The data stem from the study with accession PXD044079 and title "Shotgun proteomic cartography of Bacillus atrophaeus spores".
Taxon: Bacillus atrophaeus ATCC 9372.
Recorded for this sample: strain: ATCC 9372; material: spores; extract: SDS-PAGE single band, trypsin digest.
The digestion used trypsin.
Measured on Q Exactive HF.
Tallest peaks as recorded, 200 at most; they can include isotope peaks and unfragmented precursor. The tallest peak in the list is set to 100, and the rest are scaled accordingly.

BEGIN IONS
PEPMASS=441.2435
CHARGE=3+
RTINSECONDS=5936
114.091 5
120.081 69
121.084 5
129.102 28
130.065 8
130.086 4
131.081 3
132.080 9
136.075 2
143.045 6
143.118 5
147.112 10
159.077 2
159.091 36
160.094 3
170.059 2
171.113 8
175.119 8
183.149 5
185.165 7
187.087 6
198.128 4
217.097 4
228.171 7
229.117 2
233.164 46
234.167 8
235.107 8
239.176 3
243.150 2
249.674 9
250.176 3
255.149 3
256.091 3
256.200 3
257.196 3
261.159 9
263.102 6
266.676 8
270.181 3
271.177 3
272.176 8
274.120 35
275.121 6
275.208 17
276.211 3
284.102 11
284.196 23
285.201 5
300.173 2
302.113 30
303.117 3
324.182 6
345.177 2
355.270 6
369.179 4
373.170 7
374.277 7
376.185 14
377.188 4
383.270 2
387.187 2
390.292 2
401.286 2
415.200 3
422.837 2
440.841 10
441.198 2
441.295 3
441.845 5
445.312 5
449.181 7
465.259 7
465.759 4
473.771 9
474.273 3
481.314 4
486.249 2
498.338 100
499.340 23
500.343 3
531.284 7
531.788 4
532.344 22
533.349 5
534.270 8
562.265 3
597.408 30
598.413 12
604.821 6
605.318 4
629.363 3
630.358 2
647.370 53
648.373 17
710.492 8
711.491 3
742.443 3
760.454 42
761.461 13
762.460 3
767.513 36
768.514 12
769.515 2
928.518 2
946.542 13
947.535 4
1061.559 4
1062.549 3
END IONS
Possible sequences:
1. LFDWIDSAVKK - secure, 99%
Mods: none
Chemical formula: C63H96N14O17
Calculated monoisotopic mass: 1320.7078 Da
Matched intensity: 60%
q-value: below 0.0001
From protein: DUF4097 domain-containing protein (BATR1942_15440, A0ABM5M1I2)
Location: 69-79
Neutral mass: 1320.709 Da
Order not fixed by the main ion series: none
Identified fragments:
120.081,Imm-F
121.084,Imm-F iso1
129.102,y1-H2O
130.086,y1-NH3
131.081,int. SA-CO
147.112,y1
159.077,int. SA
159.091,Imm-W
160.094,Imm-W iso1
228.171,int. VK
229.117,int. ID
233.164,a2
234.167,a2 iso1
235.107,int. FD-CO
243.150,b2-H2O
257.196,y2-H2O
261.159,b2
263.102,int. FD
266.676,y5²⁺
272.176,int. WI-CO
274.120,int. DW-CO
275.121,int. DW-CO iso1
275.208,y2
276.211,y2 iso1
300.173,int. WI
302.113,int. DW
303.117,int. DW iso1
373.170,int. DSAV
374.277,y3
376.185,b3
377.188,b3 iso1
387.187,int. IDSA
415.200,int. DWI
445.312,y4
449.181,int. FDW
465.259,y8-NH3²⁺
465.759,y8-NH3²⁺ iso1
473.771,y8²⁺
474.273,y8²⁺ iso1
531.284,y9²⁺
531.788,y9²⁺ iso1
532.344,y5
533.349,y5 iso1
534.270,a4
562.265,b4
604.821,y10²⁺
605.318,y10²⁺ iso1
629.363,y6-H2O
647.370,y6
648.373,y6 iso1
742.443,y7-H2O
760.454,y7
761.461,y7 iso1
762.460,y7 iso2
928.518,y8-H2O
946.542,y8
1061.559,y9
Likely also present: LGIVPILR, charge 2, m/z 440.80; its peaks: b2 171.113, y1 175.119, b3 284.196, y3 401.286, y4 498.338, y5 597.408, y6 710.492, y7 767.513